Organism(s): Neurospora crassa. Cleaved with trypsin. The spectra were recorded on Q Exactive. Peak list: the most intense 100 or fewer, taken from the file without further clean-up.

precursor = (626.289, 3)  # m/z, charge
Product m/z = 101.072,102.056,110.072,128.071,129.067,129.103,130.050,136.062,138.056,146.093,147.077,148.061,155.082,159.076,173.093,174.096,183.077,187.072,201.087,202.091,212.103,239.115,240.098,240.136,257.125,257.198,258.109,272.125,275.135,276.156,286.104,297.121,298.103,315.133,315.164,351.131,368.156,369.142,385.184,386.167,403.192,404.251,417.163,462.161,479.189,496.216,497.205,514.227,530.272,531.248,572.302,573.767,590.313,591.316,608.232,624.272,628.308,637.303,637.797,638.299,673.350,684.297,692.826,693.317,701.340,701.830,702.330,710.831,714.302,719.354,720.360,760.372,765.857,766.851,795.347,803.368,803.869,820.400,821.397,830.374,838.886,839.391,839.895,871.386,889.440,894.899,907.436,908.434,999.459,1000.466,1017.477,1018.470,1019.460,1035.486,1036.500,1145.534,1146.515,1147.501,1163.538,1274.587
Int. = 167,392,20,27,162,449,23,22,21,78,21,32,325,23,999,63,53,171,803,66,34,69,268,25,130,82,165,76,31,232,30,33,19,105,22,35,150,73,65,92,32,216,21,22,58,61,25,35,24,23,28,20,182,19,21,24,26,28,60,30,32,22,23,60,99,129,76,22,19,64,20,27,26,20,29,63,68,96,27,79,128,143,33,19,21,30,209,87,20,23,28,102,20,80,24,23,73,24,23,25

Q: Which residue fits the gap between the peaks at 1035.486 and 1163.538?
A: The match is glutamine (Q): gap 128.052, residue mass 128.059.

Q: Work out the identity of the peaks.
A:
m/z 148.061: y1 +E
m/z 276.156: y2 +K
m/z 404.251: y3 +K
m/z 590.313: y5 +GE
m/z 719.354: y6 +E
m/z 820.400: y7 +T
m/z 907.436: y8 +S
m/z 1035.486: y9 +Q
m/z 1163.538: y10 +Q
m/z 803.368: y14++
m/z 838.886: y15++ +A
m/z 201.087: b2 +AE
m/z 272.125: b3 +A
m/z 714.302: b7
m/z 130.050: y1-H2O
m/z 572.302: y5-H2O
m/z 701.340: y6-H2O
m/z 889.440: y8-H2O
m/z 1017.477: y9-H2O
m/z 1018.470: y9-NH3
m/z 1145.534: y10-H2O
m/z 1146.515: y10-NH3
m/z 573.767: y10-NH3++
m/z 1274.587: y11-NH3
m/z 637.303: y11-H2O++
m/z 637.797: y11-NH3++
m/z 701.830: y12-NH3++
m/z 765.857: y13-H2O++
m/z 830.374: y15-NH3++
m/z 894.899: y16-NH3++
m/z 183.077: b2-H2O
m/z 173.093: a2
m/z 129.067: internal AG
m/z 159.076: internal GE-CO
m/z 187.072: internal GE
m/z 240.098: internal EQ-H2O
m/z 257.125: internal QQ
m/z 257.198: internal KK
m/z 258.109: internal EQ
m/z 315.164: internal GEK
m/z 368.156: internal EQQ-H2O
m/z 385.184: internal QQQ
m/z 386.167: internal EQQ
m/z 417.163: internal TEGE
m/z 514.227: internal EQQQ
m/z 101.072: imm(Q)
m/z 102.056: imm(E)
m/z 174.096: a2 isotope
m/z 202.091: b2 isotope
m/z 591.316: y5 isotope
m/z 638.299: y11-NH3++ isotope
m/z 702.330: y12-NH3++ isotope
m/z 720.360: y6 isotope
m/z 803.869: y14++ isotope
m/z 821.397: y7 isotope
m/z 839.391: y15++ isotope
m/z 839.895: y15++ 2nd isotope
m/z 908.434: y8 isotope

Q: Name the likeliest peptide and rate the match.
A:
1) AEAGEQQQQSTEGEKKE [0.99]